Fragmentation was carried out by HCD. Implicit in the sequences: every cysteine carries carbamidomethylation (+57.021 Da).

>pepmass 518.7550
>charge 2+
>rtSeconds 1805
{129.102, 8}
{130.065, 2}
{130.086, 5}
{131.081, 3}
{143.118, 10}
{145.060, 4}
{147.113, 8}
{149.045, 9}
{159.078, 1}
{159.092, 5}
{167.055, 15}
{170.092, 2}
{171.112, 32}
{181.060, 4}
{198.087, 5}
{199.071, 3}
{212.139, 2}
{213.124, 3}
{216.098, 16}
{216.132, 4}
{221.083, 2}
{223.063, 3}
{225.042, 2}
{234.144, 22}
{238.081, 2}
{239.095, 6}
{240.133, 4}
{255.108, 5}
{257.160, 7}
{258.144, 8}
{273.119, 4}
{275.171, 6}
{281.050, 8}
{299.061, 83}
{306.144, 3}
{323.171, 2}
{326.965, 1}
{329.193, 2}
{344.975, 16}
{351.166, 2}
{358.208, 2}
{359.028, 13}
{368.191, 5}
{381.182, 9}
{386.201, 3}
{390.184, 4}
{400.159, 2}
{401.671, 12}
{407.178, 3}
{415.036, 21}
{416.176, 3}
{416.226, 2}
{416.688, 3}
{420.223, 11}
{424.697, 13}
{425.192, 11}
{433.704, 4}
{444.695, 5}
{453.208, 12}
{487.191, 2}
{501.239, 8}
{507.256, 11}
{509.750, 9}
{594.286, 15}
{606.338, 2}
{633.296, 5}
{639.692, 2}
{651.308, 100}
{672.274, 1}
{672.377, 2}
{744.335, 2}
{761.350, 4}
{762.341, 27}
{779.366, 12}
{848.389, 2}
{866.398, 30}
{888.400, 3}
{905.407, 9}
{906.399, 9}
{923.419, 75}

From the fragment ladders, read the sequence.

The precursor ion at m/z 518.7550 carries charge 2+, so its neutral mass is 1035.495 Da.

Start at 19.018 (water plus a proton) and follow the y series from the C-terminus:
y1 147.113: +128.095 = K
y2 234.144: +87.031 = S
y3 420.223: +186.079 = W
y4 507.256: +87.033 = S
y5 594.286: +87.030 = S
y6 651.308: +57.022 = G
y7 779.366: +128.058 = Q
y8 866.398: +87.032 = S
y9 923.419: +57.021 = G
Difference between MH+ and the last y ion: 113.08 = L/I

b series, read from the N-terminus, starting from a proton (1.007):
b2 171.112: +170.105 = a gap that may be A + V, or G + L/I (this step gives no order)
b3 258.144: +87.032 = S
b4 386.201: +128.057 = Q

Spectrum assigned to LGSQGSSWSK (calc. 1035.499 Da). Note that the steps do not separate L from I.

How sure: confident, 99%
Assigned peaks:
y1-18 129.102
y1-17 130.086
a2 143.118
internal-GS 145.060
y1 147.113
Imm-W 159.092
b2 171.112
internal-SQ-18 198.087
internal-SQ 216.098
y2-18 216.132
y2 234.144
b3-18 240.133
internal-GSQ-18 255.108
b3 258.144
internal-GSQ 273.119
a4 358.208
b4-18 368.191
y7-18^2+ 381.182
b4 386.201
y7^2+ 390.184
y3 420.223
y8-18^2+ 424.697
y8-17^2+ 425.192
y8^2+ 433.704
y9-18^2+ 453.208
y4 507.256
precursor-18^2+ 509.750
y5 594.286
y6-18 633.296
y6 651.308
y7-18 761.350
y7-17 762.341
y7 779.366
y8-18 848.389
y8 866.398
y9-18 905.407
y9-17 906.399
y9 923.419